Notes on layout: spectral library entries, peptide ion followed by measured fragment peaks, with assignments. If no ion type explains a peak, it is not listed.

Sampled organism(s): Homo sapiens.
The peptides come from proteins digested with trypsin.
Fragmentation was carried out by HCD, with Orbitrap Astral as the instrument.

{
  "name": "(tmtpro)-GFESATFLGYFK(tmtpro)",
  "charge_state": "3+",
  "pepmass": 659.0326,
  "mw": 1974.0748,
  "mz": [120.080, 136.075, 451.323, 509.300, 598.388, 638.350, 707.370, 725.376, 761.451, 796.419, 818.469, 879.452, 897.467, 1026.516, 1044.526],
  "height": [10000, 2515, 4260, 1111, 6445, 1991, 1236, 2023, 1758, 2354, 3906, 4341, 2622, 1688, 1145],
  "ann": ["F immonium", "Y immonium", "y1", "b2", "y2", "b3", "b4-H2O", "b4", "y3", "b5", "y4", "b6-H2O", "b6", "b7-H2O", "b7"]
}
Confidence: confident, 99%

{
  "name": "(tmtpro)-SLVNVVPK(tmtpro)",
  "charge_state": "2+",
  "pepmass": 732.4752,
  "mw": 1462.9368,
  "mz": [392.245, 451.318, 505.328, 604.399, 630.409, 647.440, 718.440, 817.508, 916.574],
  "height": [2646, 7656, 5218, 2249, 1933, 2423, 10000, 4184, 6080],
  "ann": ["b1", "y1", "b2", "b3", "y3-NH3", "y3", "b4", "b5", "b6"]
}
Confidence: confident, 99%

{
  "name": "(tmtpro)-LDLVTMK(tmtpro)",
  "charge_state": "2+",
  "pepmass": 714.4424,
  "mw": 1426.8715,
  "mz": [305.215, 418.302, 451.319, 505.327, 533.324, 582.372, 618.422, 646.411, 683.411, 745.482, 828.525, 895.562, 1010.596],
  "height": [4180, 4091, 7952, 1119, 10000, 3353, 2477, 7556, 8090, 6391, 3362, 2453, 4607],
  "ann": ["intact tag", "b1", "y1", "a2", "b2", "y2", "a3", "b3", "y3", "b4", "b5-H2O", "y5", "y6"]
}
Confidence: confident, 98%

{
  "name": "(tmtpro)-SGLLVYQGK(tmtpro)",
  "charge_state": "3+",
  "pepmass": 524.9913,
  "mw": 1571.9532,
  "mz": [136.075, 158.093, 186.089, 226.163, 254.673, 292.131, 305.213, 310.190, 449.267, 451.320, 508.340, 534.357, 562.350, 618.387, 619.371, 636.397, 647.440, 675.435, 746.511, 774.502, 799.463],
  "height": [9170, 212, 370, 514, 685, 582, 878, 679, 1624, 2578, 8291, 1667, 7295, 438, 1409, 2571, 1128, 10000, 272, 3704, 1477],
  "ann": ["Y immonium", "QG-CO internal", "QG internal", "y1²⁺", "y2²⁺", "YQ internal", "intact tag", "y3-NH3²⁺", "b2", "y1", "y2", "a3", "b3", "y3-H2O", "y3-NH3", "y3", "a4", "b4", "a5", "b5", "y4"]
}
Confidence: confident, 99%